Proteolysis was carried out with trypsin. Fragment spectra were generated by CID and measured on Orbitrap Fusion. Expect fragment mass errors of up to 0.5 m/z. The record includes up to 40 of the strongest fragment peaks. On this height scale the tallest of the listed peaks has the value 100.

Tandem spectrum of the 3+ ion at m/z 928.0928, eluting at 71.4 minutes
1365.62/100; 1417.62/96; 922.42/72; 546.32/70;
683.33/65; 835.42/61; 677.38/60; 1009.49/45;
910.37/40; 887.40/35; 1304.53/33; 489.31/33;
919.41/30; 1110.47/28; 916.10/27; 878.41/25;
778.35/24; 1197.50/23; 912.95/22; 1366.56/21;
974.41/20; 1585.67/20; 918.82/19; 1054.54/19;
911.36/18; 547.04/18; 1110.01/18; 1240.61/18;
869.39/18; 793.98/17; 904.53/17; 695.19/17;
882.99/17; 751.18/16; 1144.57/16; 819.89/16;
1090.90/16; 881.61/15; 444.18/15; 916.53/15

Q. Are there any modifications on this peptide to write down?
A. The answer is yes: carbamidomethylation on C11.

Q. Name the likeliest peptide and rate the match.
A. EAVLHSQESYC(+57.02)LPASTSSGTMGSVQR (secure, 99%)

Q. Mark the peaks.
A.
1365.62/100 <y14>; 1417.62/96 <b12>; 922.42/72 <y9>; 546.32/70 <y5>;
683.33/65 <y14²⁺>; 835.42/61 <y8>; 677.38/60 <y6>; 1009.49/45 <y10>;
910.37/40 <unknown>; 887.40/35 <b16²⁺>; 1304.53/33 <b11 or b25²⁺>; 489.31/33 <y4>;
919.41/30 <unknown>; 1110.47/28 <y11>; 916.10/27 <unknown>; 878.41/25 <b16-H2O²⁺>;
778.35/24 <y7>; 1197.50/23 <y12>; 912.95/22 <unknown>; 1366.56/21 <y14 isotope>;
974.41/20 <b18²⁺>; 1585.67/20 <b14>; 918.82/19 <unknown>; 1054.54/19 <unknown>;
911.36/18 <unknown>; 547.04/18 <unknown>; 1110.01/18 <b21-H2O²⁺>; 1240.61/18 <b24²⁺>;
869.39/18 <unknown>; 793.98/17 <unknown>; 904.53/17 <unknown>; 695.19/17 <unknown>;
882.99/17 <unknown>; 751.18/16 <unknown>; 1144.57/16 <b10>; 819.89/16 <y16²⁺>;
1090.90/16 <unknown>; 881.61/15 <unknown>; 444.18/15 <unknown>; 916.53/15 <unknown>

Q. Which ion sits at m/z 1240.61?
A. m/z 1240.61 is identified as b24²⁺, representing the first 24 residues (EAVLHSQESYCLPASTSSGTMGSV), charge 2+.

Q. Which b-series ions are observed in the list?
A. b10, b12, b14, b16, b18 and b24.

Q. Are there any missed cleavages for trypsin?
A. The peptide contains none.